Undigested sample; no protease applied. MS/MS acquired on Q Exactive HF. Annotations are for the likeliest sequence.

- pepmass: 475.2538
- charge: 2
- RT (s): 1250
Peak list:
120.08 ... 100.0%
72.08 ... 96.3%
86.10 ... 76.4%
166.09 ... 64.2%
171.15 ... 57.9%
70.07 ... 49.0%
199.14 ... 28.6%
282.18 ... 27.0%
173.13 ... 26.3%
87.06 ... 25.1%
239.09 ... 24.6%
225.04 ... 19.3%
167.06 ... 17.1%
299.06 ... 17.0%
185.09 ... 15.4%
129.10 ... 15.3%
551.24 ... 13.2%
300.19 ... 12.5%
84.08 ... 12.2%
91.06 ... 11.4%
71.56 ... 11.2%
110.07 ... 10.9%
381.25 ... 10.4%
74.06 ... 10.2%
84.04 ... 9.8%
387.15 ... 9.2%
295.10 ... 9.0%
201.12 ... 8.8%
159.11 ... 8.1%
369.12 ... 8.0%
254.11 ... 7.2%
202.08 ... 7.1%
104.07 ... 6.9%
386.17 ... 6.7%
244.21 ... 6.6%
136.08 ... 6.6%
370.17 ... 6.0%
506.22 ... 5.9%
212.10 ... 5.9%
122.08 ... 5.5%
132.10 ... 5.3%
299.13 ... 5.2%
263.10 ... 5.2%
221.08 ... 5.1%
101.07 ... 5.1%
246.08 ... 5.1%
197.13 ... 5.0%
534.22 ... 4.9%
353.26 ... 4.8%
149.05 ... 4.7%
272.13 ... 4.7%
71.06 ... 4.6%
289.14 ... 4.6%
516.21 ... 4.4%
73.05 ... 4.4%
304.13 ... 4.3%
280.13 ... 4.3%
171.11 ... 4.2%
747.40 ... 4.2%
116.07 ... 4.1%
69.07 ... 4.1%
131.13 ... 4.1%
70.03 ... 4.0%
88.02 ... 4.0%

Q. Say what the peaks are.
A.
| m/z | ion |
|---|---|
| 166.09 | y1 +F |
| 280.13 | y2 +N |
| 551.24 | y5 +PSS |
| 199.14 | b2 +VV |
| 300.19 | b3 +T |
| 263.10 | y2-NH3 |
| 534.22 | y5-NH3 |
| 282.18 | b3-H2O |
| 381.25 | b4-H2O |
| 171.15 | a2 |
| 173.13 | internal-VT-CO |
| 185.09 | internal-PS |
| 197.13 | internal-VP |
| 201.12 | internal-VT |
| 202.08 | internal-SN |
| 254.11 | internal-PSS-H2O |
| 272.13 | internal-PSS |
| 386.17 | internal-PSSN |
| 70.07 | Imm-P |
| 72.08 | Imm-V |
| 74.06 | Imm-T |
| 87.06 | Imm-N |
| 120.08 | Imm-F |

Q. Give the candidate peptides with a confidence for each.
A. VVTVPSSNF (prob. 0.99)

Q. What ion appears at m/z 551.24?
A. Ion: y5. m/z: 551.24. Corresponds to the last 5 residues (PSSNF), charge 1+.